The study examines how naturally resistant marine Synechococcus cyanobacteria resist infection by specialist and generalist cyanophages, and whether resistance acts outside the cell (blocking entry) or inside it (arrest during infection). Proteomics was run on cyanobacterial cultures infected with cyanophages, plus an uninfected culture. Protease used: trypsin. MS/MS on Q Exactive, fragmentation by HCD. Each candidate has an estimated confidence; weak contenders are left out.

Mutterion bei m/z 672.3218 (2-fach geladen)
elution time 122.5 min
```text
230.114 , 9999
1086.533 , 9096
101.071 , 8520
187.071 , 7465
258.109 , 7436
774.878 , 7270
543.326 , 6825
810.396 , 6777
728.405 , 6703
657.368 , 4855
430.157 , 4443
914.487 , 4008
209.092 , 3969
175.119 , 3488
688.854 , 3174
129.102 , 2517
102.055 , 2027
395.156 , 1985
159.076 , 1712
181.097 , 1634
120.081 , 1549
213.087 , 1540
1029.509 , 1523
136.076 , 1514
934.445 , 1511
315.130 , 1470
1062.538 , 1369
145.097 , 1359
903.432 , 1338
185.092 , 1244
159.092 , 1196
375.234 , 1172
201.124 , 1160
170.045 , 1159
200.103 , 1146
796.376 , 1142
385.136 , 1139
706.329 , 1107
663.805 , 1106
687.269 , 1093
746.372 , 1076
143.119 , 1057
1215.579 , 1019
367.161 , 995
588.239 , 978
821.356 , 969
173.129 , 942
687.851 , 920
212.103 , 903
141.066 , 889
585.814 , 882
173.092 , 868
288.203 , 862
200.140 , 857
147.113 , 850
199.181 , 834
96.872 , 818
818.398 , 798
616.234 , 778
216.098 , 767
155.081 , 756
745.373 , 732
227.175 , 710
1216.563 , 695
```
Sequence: [Carbamidomethyl]-AEGDWANPASIR, probability 85%
Calculated monoisotopic mass: 1342.6266 Da; Mass error: +1.8 ppm; Intensity explained: 61%; Backbone bonds with an ion: 10 of 11; Observed mass: 1342.629 Da
Peak labels: {"a2": 230.11, "y10": 1086.53, "a1": 101.07, "int(EG)": 187.07, "b2": 258.11, "y5": 543.33, "y7": 728.41, "y6": 657.37, "b4": 430.16, "y8": 914.49, "y1": 175.12, "imm E": 102.06, "int(AS)": 159.08, "y9": 1029.51, "b3": 315.13, "imm W": 159.09, "y3": 375.23, "int(SI)": 201.12, "parent-NH3^2+": 663.81, "b6": 687.27, "y11": 1215.58, "a5": 588.24, "int(SI-CO)": 173.13, "int(NP)": 212.10, "int(AS-H2O)": 141.07, "y2": 288.20, "b5": 616.23}